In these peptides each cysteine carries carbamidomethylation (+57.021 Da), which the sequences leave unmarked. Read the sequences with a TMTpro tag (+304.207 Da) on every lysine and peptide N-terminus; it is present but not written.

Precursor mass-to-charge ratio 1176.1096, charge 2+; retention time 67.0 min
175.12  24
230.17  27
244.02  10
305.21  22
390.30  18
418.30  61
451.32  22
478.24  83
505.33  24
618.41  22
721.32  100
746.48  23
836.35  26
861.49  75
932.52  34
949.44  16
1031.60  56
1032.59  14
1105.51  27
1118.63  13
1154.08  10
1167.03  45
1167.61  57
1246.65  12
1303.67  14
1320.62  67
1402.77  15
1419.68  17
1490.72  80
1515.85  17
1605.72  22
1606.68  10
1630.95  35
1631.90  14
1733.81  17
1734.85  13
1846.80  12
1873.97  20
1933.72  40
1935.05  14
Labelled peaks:
| m/z | ion |
|---|---|
| 175.12 | y1 |
| 305.21 | tag ion |
| 390.30 | a1 |
| 418.30 | b1 |
| 478.24 | y4 |
| 505.33 | b2 |
| 618.41 | b3 |
| 721.32 | y6 |
| 746.48 | b4 |
| 836.35 | y7 |
| 861.49 | b5 |
| 932.52 | b6 |
| 949.44 | y8 |
| 1031.60 | b7 |
| 1105.51 | y10 |
| 1118.63 | b8 |
| 1167.61 | parent-NH3²⁺ |
| 1320.62 | y12 |
| 1402.77 | b11 |
| 1419.68 | y13 |
| 1490.72 | y14 |
| 1515.85 | b12 |
| 1605.72 | y15 |
| 1733.81 | y16 |
| 1873.97 | b15 |
Top candidate: LSLQDAVSQGVIDQDMATR - 99%
Modified residues: only the fixed ones
Molecular formula: C92[13C]7H168N26[15N]2O35S
Monoisotopic mass: 2350.2123 Da
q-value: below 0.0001
Protein: Desmoplakin (DSP, P15924)
Species: Homo sapiens

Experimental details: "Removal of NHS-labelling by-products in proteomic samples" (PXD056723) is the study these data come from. Organisms in this study: Homo sapiens and Bos taurus. Conditions of this sample: strain: Expi293; material: cell line tryptic peptides; treatment: Tris quench. Peptides were generated by digestion with trypsin. These are HCD spectra acquired on Orbitrap Ascend.